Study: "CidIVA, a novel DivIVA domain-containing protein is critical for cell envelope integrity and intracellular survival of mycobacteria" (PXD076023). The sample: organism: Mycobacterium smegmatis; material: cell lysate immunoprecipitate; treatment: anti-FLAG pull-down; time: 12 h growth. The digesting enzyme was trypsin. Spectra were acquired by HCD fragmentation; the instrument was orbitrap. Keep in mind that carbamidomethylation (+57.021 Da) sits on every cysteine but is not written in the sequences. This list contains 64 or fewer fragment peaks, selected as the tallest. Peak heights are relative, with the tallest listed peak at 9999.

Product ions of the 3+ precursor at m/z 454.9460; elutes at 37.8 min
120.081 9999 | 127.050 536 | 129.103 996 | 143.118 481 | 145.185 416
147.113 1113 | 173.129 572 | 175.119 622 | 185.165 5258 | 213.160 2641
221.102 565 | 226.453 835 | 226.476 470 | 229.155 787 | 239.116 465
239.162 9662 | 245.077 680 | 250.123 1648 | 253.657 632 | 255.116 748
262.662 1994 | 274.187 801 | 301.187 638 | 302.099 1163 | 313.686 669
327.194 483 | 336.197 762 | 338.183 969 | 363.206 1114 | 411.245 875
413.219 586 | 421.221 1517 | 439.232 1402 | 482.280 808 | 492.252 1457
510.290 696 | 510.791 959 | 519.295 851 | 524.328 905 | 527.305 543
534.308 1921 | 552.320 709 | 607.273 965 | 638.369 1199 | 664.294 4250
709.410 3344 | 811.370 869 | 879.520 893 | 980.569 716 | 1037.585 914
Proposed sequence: LVIGTGIANIHVR
Match probability: 0.99
Other contenders: none
Elemental formula: C61H107N19O16 | Monoisotopic mass: 1361.8143 Da | Precursor error: +1.4 ppm | Explained intensity: 29% | Residues whose order the peaks leave open: L1-V2, G6-I7
Fragment annotation:
y1	175.119
a2	185.165
b2	213.160
y2	274.187
y3	411.245
y9-NH3++	482.280
y10-H2O++	510.290
y10-NH3++	510.791
y10++	519.295
y4	524.328
y5	638.369
y6	709.410
y8	879.520
y9	980.569
y10	1037.585